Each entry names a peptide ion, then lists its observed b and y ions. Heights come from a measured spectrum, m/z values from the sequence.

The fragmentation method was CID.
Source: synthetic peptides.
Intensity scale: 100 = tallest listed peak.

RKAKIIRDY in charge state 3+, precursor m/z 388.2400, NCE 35
182.081 13 y(1)
227.108 2 y(3)++
242.671 100 b(4)++
283.650 3 y(4)++
285.203 37 b(2)
297.108 3 y(2)
299.213 57 b(5)++
340.192 26 y(5)++
355.755 35 b(6)++
356.240 35 b(3)
404.240 2 y(6)++
433.806 7 b(7)++
439.758 8 y(7)++
453.209 31 y(3)
484.335 48 b(4)
491.319 33 b(8)++
503.806 3 y(8)++
566.293 98 y(4)
597.419 4 b(5)
679.377 60 y(5)
710.504 1 b(6)
807.472 5 y(6)
878.509 4 y(7)

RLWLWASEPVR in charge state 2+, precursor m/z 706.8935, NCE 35
270.192 2 b(2)
274.187 1 y(2)
294.161 1 y(5)++
329.680 1 y(6)++
371.240 62 y(3)
378.221 1 b(5)++
456.272 3 b(3)
457.256 1 b(7)++
479.261 1 y(8)++
500.283 2 y(4)
569.356 9 b(4)
570.303 5 b(9)++
572.301 1 y(9)++
587.315 6 y(5)
619.838 1 b(10)++
658.352 11 y(6)
755.435 11 b(5)
826.472 12 b(6)
844.431 20 y(7)
913.504 9 b(7)
957.515 12 y(8)
1042.547 100 b(8)
1139.600 1 b(9)
1143.595 21 y(9)
1238.668 24 b(10)
1256.679 22 y(10)

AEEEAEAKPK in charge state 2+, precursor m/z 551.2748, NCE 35
201.087 29 b(2)
330.130 27 b(3)
372.261 28 y(3)
443.298 22 y(4)
451.235 72 y(8)++
459.172 27 b(4)
515.756 100 y(9)++
530.209 27 b(5)
572.340 20 y(5)
643.377 12 y(6)
659.252 21 b(6)
730.289 11 b(7)
772.420 24 y(7)
858.384 31 b(8)
901.463 12 y(8)

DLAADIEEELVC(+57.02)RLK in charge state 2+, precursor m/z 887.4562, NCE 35
260.197 2 y(2)
300.155 14 b(3)
371.193 9 b(4)
416.298 12 y(3)
459.266 1 y(7)++
486.219 15 b(5)
523.787 4 y(8)++
576.329 51 y(4)
588.308 4 y(9)++
599.304 11 b(6)
644.850 58 y(10)++
675.397 48 y(5)
702.364 15 y(11)++
728.346 10 b(7)
737.882 36 y(12)++
757.861 3 b(13)++
773.401 55 y(13)++
788.481 43 y(6)
814.403 1 b(14)++
829.943 100 y(14)++
857.389 11 b(8)
917.524 42 y(7)
986.431 18 b(9)
1046.566 57 y(8)
1099.515 13 b(10)
1175.609 79 y(9)
1198.584 7 b(11)
1288.693 33 y(10)
1358.614 2 b(12)
1403.720 26 y(11)
1474.757 14 y(12)
1514.716 10 b(13)
1545.794 5 y(13)
1627.800 13 b(14)

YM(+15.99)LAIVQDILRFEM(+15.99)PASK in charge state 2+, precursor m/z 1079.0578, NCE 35
305.182 1 y(3)
311.106 3 b(2)
402.235 81 y(4)
424.190 11 b(3)
495.227 14 b(4)
549.270 63 y(5)
604.329 4 y(10)++
608.311 32 b(5)
678.313 17 y(6)
707.380 20 b(6)
725.872 9 y(12)++
740.405 11 b(12)++
775.406 13 y(13)++
804.926 18 b(13)++
825.381 19 y(7)
831.948 25 y(14)++
835.438 32 b(7)
867.466 21 y(15)++
878.444 20 b(14)++
924.008 24 y(16)++
926.970 27 b(15)++
950.465 63 b(8)
981.482 51 y(8)
997.526 35 y(17)++
1006.005 43 b(17)++
1063.549 53 b(9)
1094.566 13 y(9)
1207.650 79 y(10)
1322.677 28 y(11)
1332.734 37 b(11)
1450.736 48 y(12)
1479.803 22 b(12)
1549.804 35 y(13)
1608.845 100 b(13)
1662.888 9 y(14)
1733.925 5 y(15)
1755.881 81 b(14)
1847.010 9 y(16)
1923.971 4 b(16)

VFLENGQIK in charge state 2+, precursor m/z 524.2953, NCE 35
344.685 1 y(6)++
445.277 12 y(4)
489.271 10 b(4)
559.320 34 y(5)
603.314 4 b(5)
660.335 1 b(6)
688.362 68 y(6)
788.394 9 b(7)
801.446 100 y(7)
901.478 8 b(8)
948.515 11 y(8)

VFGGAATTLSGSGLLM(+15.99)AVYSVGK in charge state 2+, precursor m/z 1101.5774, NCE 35
361.187 2 b(4)
390.235 29 y(4)
432.224 6 b(5)
503.261 17 b(6)
553.298 93 y(5)
577.318 5 y(11)++
604.309 13 b(7)
649.345 4 y(13)++
652.366 20 y(6)
705.357 15 b(8)
723.404 29 y(7)
749.403 5 y(15)++
818.441 41 b(9)
850.450 13 y(17)++
870.439 75 y(8)
905.473 30 b(10)
921.487 16 y(19)++
962.494 15 b(11)
978.509 34 y(21)++
983.523 58 y(9)
1049.526 21 b(12)
1106.548 4 b(13)
1153.629 60 y(11)
1219.632 22 b(14)
1240.661 38 y(12)
1297.682 94 y(13)
1332.716 16 b(15)
1384.714 100 y(14)
1479.751 10 b(16)
1497.798 34 y(15)
1550.788 18 b(17)
1598.846 19 y(16)
1649.857 33 b(18)
1699.894 16 y(17)
1770.931 4 y(18)
1812.920 6 b(19)
1841.968 1 y(19)
1898.989 3 y(20)
1899.952 1 b(20)
1956.011 1 y(21)
1999.021 1 b(21)

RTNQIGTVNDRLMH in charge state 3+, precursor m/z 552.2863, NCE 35
156.077 1 y(1)
250.632 1 b(4)++
258.156 1 b(2)
278.655 3 y(4)++
287.117 2 y(2)
307.174 1 b(5)++
336.168 1 y(5)++
372.199 2 b(3)
386.209 2 b(7)++
393.190 2 y(6)++
400.201 1 y(3)
435.743 1 b(8)++
442.724 2 y(7)++
492.765 1 b(9)++
493.248 2 y(8)++
500.258 8 b(4)
521.759 4 y(9)++
556.302 1 y(4)
578.301 1 y(10)++
613.342 4 b(5)
628.329 6 b(11)++
642.330 1 y(11)++
670.363 4 b(6)
671.329 4 y(5)
684.871 5 b(12)++
699.351 1 y(12)++
750.391 100 b(13)++
771.411 4 b(7)
785.372 10 y(6)
870.479 1 b(8)
884.441 3 y(7)
984.522 1 b(9)
985.488 1 y(8)
1042.510 3 y(9)
1099.549 3 b(10)
1155.594 1 y(10)

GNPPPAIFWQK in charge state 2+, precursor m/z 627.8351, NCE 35
172.072 1 b(2)
269.124 1 b(3)
275.171 1 y(2)
361.205 1 y(5)++
366.177 1 b(4)
445.250 1 y(7)++
461.251 1 y(3)
463.230 1 b(5)
534.267 1 b(6)
542.303 100 y(9)++
599.324 1 y(10)++
608.319 3 y(4)
647.351 1 b(7)
721.403 1 y(5)
792.440 1 y(6)
794.420 1 b(8)
889.493 1 y(7)
980.499 1 b(9)
986.546 4 y(8)
1083.599 2 y(9)
1108.557 1 b(10)

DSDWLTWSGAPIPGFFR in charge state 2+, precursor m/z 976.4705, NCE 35
318.093 5 b(3)
617.257 6 b(5)
623.330 100 y(5)
668.346 2 y(12)++
718.304 9 b(6)
736.414 2 y(6)
817.928 10 y(14)++
833.467 81 y(7)
904.384 16 b(7)
904.504 16 y(8)
918.957 11 y(16)++
961.525 19 y(9)
991.416 7 b(8)
1048.437 31 b(9)
1048.557 31 y(10)
1119.474 19 b(10)
1329.611 36 b(12)
1335.684 7 y(12)
1426.664 7 b(13)
1448.769 3 y(13)
1630.754 1 b(15)
1777.822 3 b(16)

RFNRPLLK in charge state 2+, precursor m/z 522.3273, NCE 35
147.113 2 y(1)
260.197 19 y(2)
287.664 24 b(4)++
304.177 8 b(2)
313.721 5 y(5)++
336.190 3 b(5)++
370.742 4 y(6)++
373.281 8 y(3)
392.732 38 b(6)++
418.220 16 b(3)
444.277 16 y(7)++
470.334 100 y(4)
574.321 61 b(4)
626.435 17 y(5)
671.374 5 b(5)
740.478 23 y(6)
784.458 11 b(6)
887.546 49 y(7)
897.542 19 b(7)

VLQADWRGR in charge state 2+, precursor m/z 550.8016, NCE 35
175.119 4 y(1)
213.160 9 b(2)
232.140 7 y(2)
287.664 55 y(4)++
341.218 11 b(3)
345.178 2 y(5)++
380.696 5 y(6)++
388.242 2 y(3)
412.255 3 b(4)
444.725 15 y(7)++
463.746 2 b(8)++
501.267 66 y(8)++
527.282 35 b(5)
574.321 100 y(4)
689.348 8 y(5)
713.362 1 b(6)
760.385 6 y(6)
869.463 6 b(7)
888.443 5 y(7)
926.484 6 b(8)
1001.528 1 y(8)